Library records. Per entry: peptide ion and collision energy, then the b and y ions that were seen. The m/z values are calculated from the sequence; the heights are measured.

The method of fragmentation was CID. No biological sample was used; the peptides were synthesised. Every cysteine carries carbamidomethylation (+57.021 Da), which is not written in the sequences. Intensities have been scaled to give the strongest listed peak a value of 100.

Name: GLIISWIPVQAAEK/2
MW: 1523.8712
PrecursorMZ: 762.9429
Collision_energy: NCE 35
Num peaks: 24
284.20 7 b3
347.19 1 y3
371.71 5 y7²⁺
397.28 6 b4
418.23 3 y4
428.25 2 y8²⁺
484.31 10 b5
546.29 3 y5
621.35 5 y11²⁺
670.39 30 b6
677.89 4 y12²⁺
734.43 32 y13²⁺
742.41 100 y7
783.48 35 b7
855.49 53 y8
880.53 2 b8
979.60 2 b9
1041.57 25 y9
1107.66 2 b10
1128.60 34 y10
1178.69 3 b11
1241.69 8 y11
1249.73 2 b12
1378.77 3 b13

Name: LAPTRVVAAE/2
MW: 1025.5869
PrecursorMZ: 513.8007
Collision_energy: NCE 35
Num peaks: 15
148.06 2 y1
185.13 3 b2
219.10 4 y2
290.13 5 y3
389.20 4 y4
404.76 2 b8²⁺
421.74 100 y8²⁺
440.27 15 b9²⁺
457.26 2 y9²⁺
539.33 6 b5
638.40 2 b6
737.47 13 b7
808.50 6 b8
842.47 9 y8
879.54 5 b9

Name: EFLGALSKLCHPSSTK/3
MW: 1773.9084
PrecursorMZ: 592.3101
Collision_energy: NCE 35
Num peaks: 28
277.12 4 b2
328.67 1 y6²⁺
390.20 2 b3
408.69 2 y7²⁺
422.22 1 y4
447.22 1 b4
465.23 5 y8²⁺
480.28 3 b9²⁺
518.26 2 b5
519.28 10 y5
529.28 7 y9²⁺
560.30 7 b10²⁺
572.79 100 y10²⁺
629.33 22 y11²⁺
631.34 2 b6
656.34 3 y6
664.85 7 y12²⁺
677.35 2 b12²⁺
693.36 43 y13²⁺
718.38 2 b7
720.87 2 b13²⁺
749.91 39 y14²⁺
764.38 2 b14²⁺
814.91 5 b15²⁺
816.37 7 y7
823.44 3 y15²⁺
846.47 1 b8
929.45 2 y8

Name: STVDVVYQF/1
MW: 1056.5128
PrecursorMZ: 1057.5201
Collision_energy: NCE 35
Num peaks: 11
403.18 13 b4
457.21 34 y3
502.25 18 b5
556.28 37 y4
601.32 100 b6
655.34 13 y5
764.38 79 b7
770.37 13 y6
869.44 8 y7
892.44 66 b8
970.49 39 y8

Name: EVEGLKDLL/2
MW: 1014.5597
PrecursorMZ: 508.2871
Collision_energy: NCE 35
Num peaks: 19
229.12 10 b2
245.19 23 y2
328.68 5 b6²⁺
358.16 6 b3
360.21 7 y3
386.20 2 b7²⁺
394.23 18 y7²⁺
415.18 2 b4
442.74 90 b8²⁺
443.77 27 y8²⁺
488.31 100 y4
528.27 7 b5
601.39 6 y5
656.36 9 b6
658.41 17 y6
771.39 18 b7
787.46 28 y7
884.47 44 b8
886.52 1 y8

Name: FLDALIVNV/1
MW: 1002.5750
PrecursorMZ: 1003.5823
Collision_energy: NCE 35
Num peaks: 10
376.19 4 b3
444.28 3 y4
447.22 6 b4
557.37 2 y5
560.31 25 b5
628.40 9 y6
673.39 66 b6
743.43 2 y7
772.46 100 b7
886.50 40 b8

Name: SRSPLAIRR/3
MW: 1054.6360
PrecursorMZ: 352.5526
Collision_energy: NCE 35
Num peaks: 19
166.09 2 b3²⁺
175.12 64 y1
214.62 11 b4²⁺
222.66 6 y3²⁺
244.14 11 b2
258.17 12 y4²⁺
271.16 5 b5²⁺
306.68 10 b6²⁺
314.72 6 y5²⁺
331.17 39 b3
363.22 22 b7²⁺
406.76 100 y7²⁺
428.23 10 b4
441.27 86 b8²⁺
444.30 13 y3
515.34 12 y4
541.31 25 b5
612.35 20 b6
725.48 7 y6

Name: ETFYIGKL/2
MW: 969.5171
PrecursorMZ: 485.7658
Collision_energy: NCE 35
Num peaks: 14
215.65 1 y4²⁺
231.10 2 b2
260.20 4 y2
317.22 100 y3
370.72 6 y6²⁺
378.17 1 b3
420.22 7 b7²⁺
430.30 45 y4
541.23 2 b4
593.37 11 y5
654.31 3 b5
711.33 1 b6
740.43 8 y6
839.43 5 b7

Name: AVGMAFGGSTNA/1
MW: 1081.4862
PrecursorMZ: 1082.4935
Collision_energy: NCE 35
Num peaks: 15
359.17 5 b4
430.21 4 b5
449.20 3 y5
506.22 29 y6
577.28 33 b6
634.30 17 b7
653.29 94 y7
691.32 36 b8
724.33 46 y8
778.36 32 b9
855.37 17 y9
879.40 42 b10
912.39 100 y10
993.45 98 b11
1011.46 23 y11

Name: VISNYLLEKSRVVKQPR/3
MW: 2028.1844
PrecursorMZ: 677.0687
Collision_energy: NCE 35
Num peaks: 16
213.16 1 b2
485.30 4 y8²⁺
528.33 2 y4
549.35 7 y9²⁺
577.30 4 b5
613.87 5 y10²⁺
627.39 1 y5
652.37 3 b11²⁺
670.41 6 y11²⁺
726.46 7 y6
726.95 8 y12²⁺
808.49 8 y13²⁺
865.51 8 y14²⁺
879.52 1 b15²⁺
909.02 100 y15²⁺
965.57 4 y16²⁺

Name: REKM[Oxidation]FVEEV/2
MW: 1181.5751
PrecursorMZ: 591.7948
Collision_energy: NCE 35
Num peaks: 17
247.13 9 y2
281.14 4 b4²⁺
286.15 12 b2
376.17 7 y3
404.21 7 b6²⁺
414.25 11 b3
449.22 2 y7²⁺
468.73 36 b7²⁺
475.24 61 y4
513.74 9 y8²⁺
533.26 100 b8²⁺
561.28 20 b4
708.35 7 b5
769.34 4 y6
807.42 46 b6
936.46 32 b7
1065.50 4 b8

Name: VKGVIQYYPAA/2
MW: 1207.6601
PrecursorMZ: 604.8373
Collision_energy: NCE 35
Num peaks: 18
228.17 2 b2
258.14 44 y3
285.19 1 b3
313.21 5 b6²⁺
384.26 5 b4
421.21 24 y4
476.27 3 b8²⁺
497.34 28 b5
524.79 10 b9²⁺
555.30 2 y10²⁺
560.31 30 b10²⁺
584.27 10 y5
625.40 14 b6
712.33 22 y6
788.47 27 b7
825.41 10 y7
951.53 100 b8
981.50 6 y9

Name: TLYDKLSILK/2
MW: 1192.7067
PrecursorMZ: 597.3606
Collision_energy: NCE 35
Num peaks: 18
215.14 11 b2
260.20 5 y2
351.25 3 y6²⁺
373.28 2 y3
378.20 2 b3
460.31 11 y4
490.29 100 y8²⁺
493.23 6 b4
546.84 16 y9²⁺
573.40 13 y5
621.32 2 b5
701.49 21 y6
734.41 7 b6
816.52 26 y7
821.44 3 b7
934.52 8 b8
979.58 74 y8
1047.61 14 b9

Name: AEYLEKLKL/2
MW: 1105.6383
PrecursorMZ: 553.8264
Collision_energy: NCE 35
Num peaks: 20
201.09 18 b2
251.19 3 y4²⁺
260.20 10 y2
364.15 21 b3
367.69 2 b6²⁺
372.25 1 y6²⁺
373.28 7 y3
424.23 3 b7²⁺
453.79 100 y7²⁺
477.23 7 b4
488.28 22 b8²⁺
501.38 17 y4
518.31 38 y8²⁺
606.28 7 b5
630.42 22 y5
734.37 5 b6
743.50 24 y6
847.46 31 b7
906.57 31 y7
975.55 8 b8